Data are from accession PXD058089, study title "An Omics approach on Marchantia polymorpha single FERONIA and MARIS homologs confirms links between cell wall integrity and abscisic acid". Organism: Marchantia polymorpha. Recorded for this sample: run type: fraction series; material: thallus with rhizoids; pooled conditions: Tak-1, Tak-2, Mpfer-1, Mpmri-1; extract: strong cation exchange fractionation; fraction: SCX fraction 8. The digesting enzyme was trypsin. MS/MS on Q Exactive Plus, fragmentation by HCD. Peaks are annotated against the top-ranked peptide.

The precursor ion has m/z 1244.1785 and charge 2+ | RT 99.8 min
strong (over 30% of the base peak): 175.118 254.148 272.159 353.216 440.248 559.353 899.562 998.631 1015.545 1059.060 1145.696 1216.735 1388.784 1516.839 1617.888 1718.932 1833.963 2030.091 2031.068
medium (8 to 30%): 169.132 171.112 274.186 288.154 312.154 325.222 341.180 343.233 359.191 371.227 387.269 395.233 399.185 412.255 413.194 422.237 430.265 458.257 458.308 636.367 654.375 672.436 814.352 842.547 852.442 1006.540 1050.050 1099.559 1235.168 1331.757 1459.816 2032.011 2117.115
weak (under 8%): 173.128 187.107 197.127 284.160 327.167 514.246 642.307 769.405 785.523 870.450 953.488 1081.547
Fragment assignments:
mz,ion
169.132,int PV-CO
171.112,b2+
175.118,y1+
187.107,int VS
197.127,int PV
254.148,b3-H2O+
272.159,b3+
274.186,y2+
284.160,int VSP
288.154,int TVS
312.154,int PVD
343.233,a4+
353.216,b4-H2O+
371.227,b4+
387.269,y3+
399.185,int SPVD
430.265,a5+
440.248,b5-H2O+
458.257,b5+
458.308,y4+
514.246,int PVDTT
559.353,y5+
636.367,b7-H2O+
654.375,b7+
672.436,y6+
769.405,b8+
785.523,y7+
842.547,y8+
852.442,b9-H2O+
870.450,b9+
899.562,y9+
953.488,b10-H2O+
998.631,y10+
1006.540,y21-H2O++
1015.545,y21++
1050.050,y22-H2O++
1059.060,y22++
1081.547,b12-H2O+
1099.559,b12+
1145.696,y11+
1216.735,y12+
1235.168,p-H2O++
1331.757,y13+
1388.784,y14+
1459.816,y15+
1516.839,y16+
1617.888,y17+
1718.932,y18+
1833.963,y19+
2030.091,y21+
2117.115,y22+
Interpretation: GLTVSPVDTTGAGDAFVGGLLTALVR (firm, 99%)
Formula: C110H183N29O36; Calculated monoisotopic mass: 2486.3381 Da; Mass error: +1.8 ppm; Matched intensity: 89%; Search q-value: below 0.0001; Measured neutral mass: 2486.342 Da; Order not fixed by the main ion series: G1-L2, P6-V7